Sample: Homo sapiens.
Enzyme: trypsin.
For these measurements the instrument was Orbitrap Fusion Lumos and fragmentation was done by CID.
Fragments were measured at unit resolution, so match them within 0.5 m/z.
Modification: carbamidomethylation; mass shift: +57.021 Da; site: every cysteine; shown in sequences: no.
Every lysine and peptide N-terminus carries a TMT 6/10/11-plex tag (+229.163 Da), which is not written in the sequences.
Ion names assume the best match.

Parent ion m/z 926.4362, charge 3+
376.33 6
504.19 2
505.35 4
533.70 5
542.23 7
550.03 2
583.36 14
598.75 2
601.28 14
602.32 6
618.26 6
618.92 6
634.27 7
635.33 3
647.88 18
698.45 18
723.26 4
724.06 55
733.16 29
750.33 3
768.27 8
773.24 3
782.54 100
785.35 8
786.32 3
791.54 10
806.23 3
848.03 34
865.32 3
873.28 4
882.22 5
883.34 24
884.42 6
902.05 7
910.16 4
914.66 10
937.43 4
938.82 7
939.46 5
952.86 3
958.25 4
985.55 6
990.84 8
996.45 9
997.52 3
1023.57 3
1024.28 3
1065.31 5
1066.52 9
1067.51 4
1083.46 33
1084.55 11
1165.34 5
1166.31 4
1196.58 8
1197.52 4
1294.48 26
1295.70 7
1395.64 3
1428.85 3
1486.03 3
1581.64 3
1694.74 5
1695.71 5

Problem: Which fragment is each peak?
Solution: y1 (376.33) | y2 (504.19) | y7(2+) (542.23) | y3-H2O or b8(2+) (583.36) | y8(2+) (598.75) | y3 (601.28) | y3 iso1 (602.32) | b9(2+) (647.88) | b10(2+) (698.45) | y4-H2O (750.33) | y4 (768.27) | b12-H2O(2+) (782.54) | y5-H3PO4 (785.35) | y5-H3PO4 iso1 (786.32) | b12(2+) (791.54) | b5 (806.23) | b13(2+) (848.03) | y5-H2O (865.32) | y5 (883.34) | y5 iso1 (884.42) | y7-H3PO4 (985.55) | y6 (996.45) | y6 iso1 (997.52) | b7 or y7-NH3 (1066.52) | y7 (1083.46) | y7 iso1 (1084.55) | b8 (1165.34) | b8 iso1 (1166.31) | y8 (1196.58) | y8 iso1 (1197.52) | b9 (1294.48) | b10 (1395.64) | b12 (1581.64) | b13 (1694.74) | b13 iso1 (1695.71)

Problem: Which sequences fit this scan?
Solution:
- ECSEAMEVETSVISIDS[Phospho]PQK	99%

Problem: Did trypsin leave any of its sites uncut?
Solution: None present.